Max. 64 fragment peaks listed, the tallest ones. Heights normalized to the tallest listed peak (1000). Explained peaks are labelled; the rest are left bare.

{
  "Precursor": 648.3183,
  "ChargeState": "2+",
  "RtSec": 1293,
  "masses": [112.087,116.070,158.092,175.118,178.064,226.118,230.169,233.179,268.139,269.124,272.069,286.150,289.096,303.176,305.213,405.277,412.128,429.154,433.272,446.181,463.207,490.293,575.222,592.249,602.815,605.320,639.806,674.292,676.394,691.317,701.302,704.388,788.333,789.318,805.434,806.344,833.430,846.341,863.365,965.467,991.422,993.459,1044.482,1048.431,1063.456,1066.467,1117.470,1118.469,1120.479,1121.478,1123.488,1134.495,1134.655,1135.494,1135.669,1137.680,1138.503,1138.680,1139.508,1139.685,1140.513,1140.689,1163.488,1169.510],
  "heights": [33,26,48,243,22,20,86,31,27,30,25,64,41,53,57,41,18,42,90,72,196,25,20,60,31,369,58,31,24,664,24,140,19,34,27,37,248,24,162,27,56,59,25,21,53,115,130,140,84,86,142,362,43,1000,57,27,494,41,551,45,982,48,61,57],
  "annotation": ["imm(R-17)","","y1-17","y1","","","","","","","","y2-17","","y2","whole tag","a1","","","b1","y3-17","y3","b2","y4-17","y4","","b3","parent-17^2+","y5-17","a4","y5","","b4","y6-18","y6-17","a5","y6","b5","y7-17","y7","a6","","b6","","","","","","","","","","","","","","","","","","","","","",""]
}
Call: (+304.21)-QGDVEC(+57.02)QR (firm, 99%)
Formula: C45[13C]7H87N15[15N]2O19S | Monoisotopic mass: 1294.6260 Da | Error: -3.1 ppm | Share of listed intensity explained: 37% | Bond coverage: 7 of 7 | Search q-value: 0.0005 | From protein: Complement component C6 (C6, P13671)

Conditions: This sample is of Homo sapiens origin. For digestion, trypsin was used. Measured on Orbitrap Exploris 480 (HCD).